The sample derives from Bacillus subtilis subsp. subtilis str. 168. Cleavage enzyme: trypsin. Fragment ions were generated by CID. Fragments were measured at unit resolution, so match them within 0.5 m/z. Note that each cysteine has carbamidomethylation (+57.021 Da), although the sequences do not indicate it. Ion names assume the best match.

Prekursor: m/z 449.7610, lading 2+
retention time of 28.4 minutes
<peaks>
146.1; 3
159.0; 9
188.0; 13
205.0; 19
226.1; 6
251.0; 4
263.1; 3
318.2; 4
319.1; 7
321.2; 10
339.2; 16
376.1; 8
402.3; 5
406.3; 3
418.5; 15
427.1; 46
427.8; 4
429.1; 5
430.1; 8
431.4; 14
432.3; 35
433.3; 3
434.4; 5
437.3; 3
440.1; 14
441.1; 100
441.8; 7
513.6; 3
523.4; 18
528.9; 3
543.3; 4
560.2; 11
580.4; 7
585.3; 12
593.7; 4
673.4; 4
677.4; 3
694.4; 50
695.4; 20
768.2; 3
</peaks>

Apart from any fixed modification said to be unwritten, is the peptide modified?
No modifications to list.

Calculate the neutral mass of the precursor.
The calculation (m/z − 1.00728) × 2 returns 897.507 Da.

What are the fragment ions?
205.0 -> y_1; 319.1 -> y_2; 376.1 -> y_3; 560.2 -> y_5; 673.4 -> y_6; 226.1 -> b_2; 339.2 -> b_3; 523.4 -> b_5; 580.4 -> b_6; 694.4 -> b_7; 429.1 -> y_4-H2O; 430.1 -> y_4-NH3; 543.3 -> y_5-NH3; 321.2 -> b_3-H2O; 434.4 -> b_4-H2O; 677.4 -> b_7-NH3; 441.1 -> prec-H2O^2; 159.0 -> immonium W; 695.4 -> b_7 M+1

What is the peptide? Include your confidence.
KPIIAGNW 0.99

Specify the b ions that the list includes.
b2, b3, b5, b6 and b7.

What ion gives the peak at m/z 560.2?
You are looking at y_5 at m/z 560.2, which corresponds to the last 5 residues (IAGNW), charge 1+.